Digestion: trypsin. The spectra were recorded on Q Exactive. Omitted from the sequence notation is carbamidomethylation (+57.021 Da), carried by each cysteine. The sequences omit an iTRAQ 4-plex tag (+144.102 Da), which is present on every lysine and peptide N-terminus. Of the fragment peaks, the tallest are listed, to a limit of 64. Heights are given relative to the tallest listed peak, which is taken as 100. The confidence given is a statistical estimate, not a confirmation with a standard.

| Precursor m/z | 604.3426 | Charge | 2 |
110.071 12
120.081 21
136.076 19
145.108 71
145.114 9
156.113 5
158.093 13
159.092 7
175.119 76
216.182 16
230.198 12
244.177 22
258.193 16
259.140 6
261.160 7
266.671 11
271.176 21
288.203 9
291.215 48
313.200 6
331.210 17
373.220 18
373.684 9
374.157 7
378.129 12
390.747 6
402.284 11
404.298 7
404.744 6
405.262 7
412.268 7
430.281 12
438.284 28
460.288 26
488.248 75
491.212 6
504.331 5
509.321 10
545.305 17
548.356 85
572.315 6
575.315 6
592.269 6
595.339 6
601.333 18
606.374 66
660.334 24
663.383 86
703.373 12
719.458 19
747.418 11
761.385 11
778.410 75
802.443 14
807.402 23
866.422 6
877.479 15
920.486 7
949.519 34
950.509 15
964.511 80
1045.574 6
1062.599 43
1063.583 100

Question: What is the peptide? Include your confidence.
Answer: VSVN[+0.9840]DFIIR
P(correct): 99%

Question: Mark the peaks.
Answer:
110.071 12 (unassigned)
120.081 21 (immonium F)
136.076 19 (unassigned)
145.108 71 (tag ion)
145.114 9 (unassigned)
156.113 5 (unassigned)
158.093 13 (y1-NH3)
159.092 7 (unassigned)
175.119 76 (y1)
216.182 16 (a1)
230.198 12 (unassigned)
244.177 22 (b1)
258.193 16 (unassigned)
259.140 6 (unassigned)
261.160 7 (int. FI)
266.671 11 (unassigned)
271.176 21 (y2-NH3)
288.203 9 (y2)
291.215 48 (unassigned)
313.200 6 (b2-H2O)
331.210 17 (b2)
373.220 18 (unassigned)
373.684 9 (unassigned)
374.157 7 (unassigned)
378.129 12 (int. N[+0.9840]DF)
390.747 6 (unassigned)
402.284 11 (a3)
404.298 7 (unassigned)
404.744 6 (unassigned)
405.262 7 (unassigned)
412.268 7 (b3-H2O)
430.281 12 (b3)
438.284 28 (unassigned)
460.288 26 (unassigned)
488.248 75 (unassigned)
491.212 6 (int. N[+0.9840]DFI)
504.331 5 (unassigned)
509.321 10 (unassigned)
545.305 17 (b4)
548.356 85 (y4)
572.315 6 (unassigned)
575.315 6 (unassigned)
592.269 6 (unassigned)
595.339 6 (p-H2O^2+)
601.333 18 (unassigned)
606.374 66 (unassigned)
660.334 24 (b5)
663.383 86 (y5)
703.373 12 (unassigned)
719.458 19 (unassigned)
747.418 11 (unassigned)
761.385 11 (y6-NH3)
778.410 75 (y6)
802.443 14 (unassigned)
807.402 23 (b6)
866.422 6 (unassigned)
877.479 15 (y7)
920.486 7 (b7)
949.519 34 (unassigned)
950.509 15 (unassigned)
964.511 80 (y8)
1045.574 6 (unassigned)
1062.599 43 (unassigned)
1063.583 100 (unassigned)

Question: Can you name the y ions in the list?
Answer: y1, y2, y4, y5, y6, y7 and y8.

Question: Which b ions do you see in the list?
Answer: b1, b2, b3, b4, b5, b6 and b7.

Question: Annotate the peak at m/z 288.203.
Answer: m/z 288.203 = y2; the last 2 residues (IR), charge 1+.

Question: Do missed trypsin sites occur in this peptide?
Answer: There are none.